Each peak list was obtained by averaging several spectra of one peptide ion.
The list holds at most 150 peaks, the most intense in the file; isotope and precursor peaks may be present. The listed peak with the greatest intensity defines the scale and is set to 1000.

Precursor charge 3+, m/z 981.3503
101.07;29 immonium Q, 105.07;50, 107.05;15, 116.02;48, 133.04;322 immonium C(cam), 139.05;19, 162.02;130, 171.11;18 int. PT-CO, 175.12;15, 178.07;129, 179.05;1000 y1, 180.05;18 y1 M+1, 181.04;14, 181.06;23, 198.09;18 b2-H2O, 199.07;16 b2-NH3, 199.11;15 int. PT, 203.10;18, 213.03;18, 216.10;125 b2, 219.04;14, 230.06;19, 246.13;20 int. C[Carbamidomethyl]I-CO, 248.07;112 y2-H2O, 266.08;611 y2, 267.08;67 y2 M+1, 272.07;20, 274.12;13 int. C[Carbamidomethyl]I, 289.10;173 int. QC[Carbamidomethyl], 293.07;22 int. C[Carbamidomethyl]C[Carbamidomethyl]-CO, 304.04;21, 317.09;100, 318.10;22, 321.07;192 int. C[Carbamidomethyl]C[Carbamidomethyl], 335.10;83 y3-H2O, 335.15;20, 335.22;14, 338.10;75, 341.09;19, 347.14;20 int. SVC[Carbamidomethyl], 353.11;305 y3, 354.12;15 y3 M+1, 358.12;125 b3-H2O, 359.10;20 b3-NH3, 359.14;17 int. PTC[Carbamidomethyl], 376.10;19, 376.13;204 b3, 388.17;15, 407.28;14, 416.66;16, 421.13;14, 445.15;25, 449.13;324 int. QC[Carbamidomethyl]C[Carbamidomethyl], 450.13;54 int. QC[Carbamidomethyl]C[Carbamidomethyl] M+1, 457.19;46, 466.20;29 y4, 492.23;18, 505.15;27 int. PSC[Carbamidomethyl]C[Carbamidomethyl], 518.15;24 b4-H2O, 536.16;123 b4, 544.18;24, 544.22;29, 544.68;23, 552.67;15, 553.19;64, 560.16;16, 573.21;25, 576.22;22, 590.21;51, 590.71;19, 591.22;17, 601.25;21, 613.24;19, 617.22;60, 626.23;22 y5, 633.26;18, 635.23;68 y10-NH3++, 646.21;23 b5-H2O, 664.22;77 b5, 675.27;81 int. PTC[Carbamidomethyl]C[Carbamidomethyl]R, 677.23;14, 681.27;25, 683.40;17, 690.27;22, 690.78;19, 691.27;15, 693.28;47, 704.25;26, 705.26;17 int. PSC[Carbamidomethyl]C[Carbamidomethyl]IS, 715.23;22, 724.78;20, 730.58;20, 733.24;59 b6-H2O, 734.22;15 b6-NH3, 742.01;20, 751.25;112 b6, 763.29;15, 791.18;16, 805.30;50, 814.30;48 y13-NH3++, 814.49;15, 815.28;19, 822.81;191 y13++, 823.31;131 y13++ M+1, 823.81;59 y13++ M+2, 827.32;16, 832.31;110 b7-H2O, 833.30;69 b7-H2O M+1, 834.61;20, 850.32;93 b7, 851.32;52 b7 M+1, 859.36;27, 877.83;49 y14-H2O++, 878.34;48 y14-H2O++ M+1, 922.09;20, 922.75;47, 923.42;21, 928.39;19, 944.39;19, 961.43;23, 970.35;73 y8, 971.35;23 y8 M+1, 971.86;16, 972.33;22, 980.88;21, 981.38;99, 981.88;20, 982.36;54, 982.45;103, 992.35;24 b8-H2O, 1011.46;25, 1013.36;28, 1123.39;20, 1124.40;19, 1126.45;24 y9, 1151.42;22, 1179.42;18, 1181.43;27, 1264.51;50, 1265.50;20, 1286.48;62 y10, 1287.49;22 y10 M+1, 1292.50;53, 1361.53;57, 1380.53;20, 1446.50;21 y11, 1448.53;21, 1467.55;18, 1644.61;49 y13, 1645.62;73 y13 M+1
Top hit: SQC[Carbamidomethyl]C[Carbamidomethyl]QSVC[Carbamidomethyl]C[Carbamidomethyl]QPTC[Carbamidomethyl]C[Carbamidomethyl]RPSC[Carbamidomethyl]C[Carbamidomethyl]ISSC[Carbamidomethyl]
Conf.: firm, 99%
Mods: carbamidomethylation on C3, carbamidomethylation on C4, carbamidomethylation on C8, carbamidomethylation on C9, carbamidomethylation on C13, carbamidomethylation on C14, carbamidomethylation on C18, carbamidomethylation on C19 and carbamidomethylation on C23; Calculated mass: 2941.0291 Da; Intensity explained: 68%; Protein match: Keratin-associated protein 4-6 (KRTAP4-6, Q9BYQ5); Protein positions: 127-149; Organism: Homo sapiens; Order taken from the database: S1-Q2, C8-Q10, P11-T12, P16-C18

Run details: The sample comes from Homo sapiens. Fragmented using HCD.